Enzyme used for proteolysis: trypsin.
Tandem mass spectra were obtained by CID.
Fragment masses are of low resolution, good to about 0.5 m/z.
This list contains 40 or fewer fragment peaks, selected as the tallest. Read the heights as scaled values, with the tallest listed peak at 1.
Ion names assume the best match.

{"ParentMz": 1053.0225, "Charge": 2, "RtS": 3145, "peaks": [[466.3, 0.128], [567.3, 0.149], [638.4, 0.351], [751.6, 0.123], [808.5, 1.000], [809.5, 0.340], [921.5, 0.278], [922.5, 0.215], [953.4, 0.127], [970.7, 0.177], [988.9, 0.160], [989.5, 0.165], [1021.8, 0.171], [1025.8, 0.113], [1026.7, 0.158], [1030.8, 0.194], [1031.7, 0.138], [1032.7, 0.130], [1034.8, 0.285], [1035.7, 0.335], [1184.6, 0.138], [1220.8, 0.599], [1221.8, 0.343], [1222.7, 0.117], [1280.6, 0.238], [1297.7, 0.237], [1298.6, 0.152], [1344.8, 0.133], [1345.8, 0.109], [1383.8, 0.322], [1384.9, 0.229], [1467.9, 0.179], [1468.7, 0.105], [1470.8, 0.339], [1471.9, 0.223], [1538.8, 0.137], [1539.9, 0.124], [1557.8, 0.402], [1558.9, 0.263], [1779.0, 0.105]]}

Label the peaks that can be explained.
y4 = 466.3, y5 +T = 567.3, y6 +A = 638.4, y7 +L = 751.6, y8 +G = 808.5, y9 +I = 921.5, y12 +GNQ = 1220.8, y13 +Y = 1383.8, y14 +S = 1470.8, y15 +S = 1557.8, y18²⁺ +QGY = 953.4, b12 = 1184.6, b13 +I = 1297.7, b15 +GL = 1467.9, b16 +A = 1538.8, b13-NH3 = 1280.6, y8 M+1 = 809.5, y12 M+1 = 1221.8, b13 M+1 = 1298.6, y13 M+1 = 1384.9, b15 M+1 = 1468.7, y14 M+1 = 1471.9, b16 M+1 = 1539.9, y15 M+1 = 1558.9

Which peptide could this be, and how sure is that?
GAAQGYSSYGNQIGLATGYVK - 0.99

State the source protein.
Phosphoribosylformylglycinamidine synthase (SAMN02745229_03150, A0A1M6BFQ8, Butyrivibrio fibrisolvens), residues 395 to 415.

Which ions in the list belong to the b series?
b12, b13, b15 and b16.

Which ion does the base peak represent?
Assignment for m/z 808.5: y8, i.e. the last 8 residues (GLATGYVK), charge 1+.